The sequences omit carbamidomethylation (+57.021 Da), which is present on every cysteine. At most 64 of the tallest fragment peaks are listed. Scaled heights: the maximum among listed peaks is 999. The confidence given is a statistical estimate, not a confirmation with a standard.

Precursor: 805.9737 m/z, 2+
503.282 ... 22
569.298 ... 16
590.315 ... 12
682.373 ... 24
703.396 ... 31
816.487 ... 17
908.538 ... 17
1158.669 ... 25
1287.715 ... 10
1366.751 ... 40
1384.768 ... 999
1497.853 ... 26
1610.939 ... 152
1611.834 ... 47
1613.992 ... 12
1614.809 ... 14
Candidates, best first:
1) LIPEK(+86.04)QILSDQLK, 90%
PTMs: hydroxyisobutyrylation on K5
Chemical formula: C73H127N17O23
Explained intensity: 94%
Protein match: Intersectin-1 (Itsn1, Q9Z0R4)
Position in protein: 540-552
Observed mass: 1609.933 Da
Residues the ladder does not order: K5-Q6, D10-K13
Assigned peaks:
ion	m/z
y(4)	503.28
y(5)	590.32
int(PEK(+86.04)QI)	682.37
y(6)	703.40
y(7)	816.49
b(7)	908.54
y(9)	1158.67
y(10)	1287.72
y(11)-H2O	1366.75
y(11)	1384.77
y(12)	1497.85
p	1610.94

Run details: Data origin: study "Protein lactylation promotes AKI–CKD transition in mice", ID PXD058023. Source species: Mus musculus. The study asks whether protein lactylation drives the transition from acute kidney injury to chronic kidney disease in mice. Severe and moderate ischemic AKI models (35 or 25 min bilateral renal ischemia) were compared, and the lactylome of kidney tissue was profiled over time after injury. Experimental condition: material: kidney. Proteins were subjected to digestion with trypsin. Measured on timsTOF Pro. Where isotope peaks gave a fragment's charge, it was converted to its singly charged m/z.